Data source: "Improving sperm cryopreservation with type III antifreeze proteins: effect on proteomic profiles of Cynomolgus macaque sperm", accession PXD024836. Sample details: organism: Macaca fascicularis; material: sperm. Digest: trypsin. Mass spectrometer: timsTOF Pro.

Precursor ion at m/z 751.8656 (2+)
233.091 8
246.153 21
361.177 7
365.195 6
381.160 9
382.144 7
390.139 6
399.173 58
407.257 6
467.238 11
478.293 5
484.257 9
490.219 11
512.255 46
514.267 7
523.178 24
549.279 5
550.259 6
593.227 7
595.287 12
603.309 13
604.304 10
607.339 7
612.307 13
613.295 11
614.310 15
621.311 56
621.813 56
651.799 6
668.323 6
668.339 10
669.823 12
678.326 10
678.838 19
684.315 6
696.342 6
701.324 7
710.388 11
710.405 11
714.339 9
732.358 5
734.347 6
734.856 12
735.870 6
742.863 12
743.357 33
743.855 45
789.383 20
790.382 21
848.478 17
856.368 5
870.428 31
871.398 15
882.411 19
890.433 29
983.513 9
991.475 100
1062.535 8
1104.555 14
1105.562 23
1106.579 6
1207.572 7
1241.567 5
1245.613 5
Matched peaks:
  246.15 y2
  361.18 y3
  490.22 y4
  603.31 y5
  789.38 y6
  890.43 y7
  991.48 y8
  1104.56 y9
  621.31 y10^2+
  678.33 y11^2+
  399.17 b3
  512.26 b4
  613.30 b5
  714.34 b6
  612.31 y10-H2O^2+
  669.82 y11-NH3^2+
  381.16 b3-H2O
  382.14 b3-NH3
  595.29 b5-H2O
  696.34 b6-H2O
  882.41 b7-H2O
  484.26 a4
  742.86 parent-H2O^2+
  743.36 parent-NH3^2+
  621.81 y10^2+ isotope
  743.86 parent-NH3^2+ isotope
Sequences that fit:
  FNHLTTWLEDAR (99%)
Modified residues: none | Chemical formula: C68H99N19O20 | Bonds covered: 10 of 11 | Observed mass: 1501.717 Da | Specificity: one end was not made by the enzyme | Stretches of unproven order: A11-R12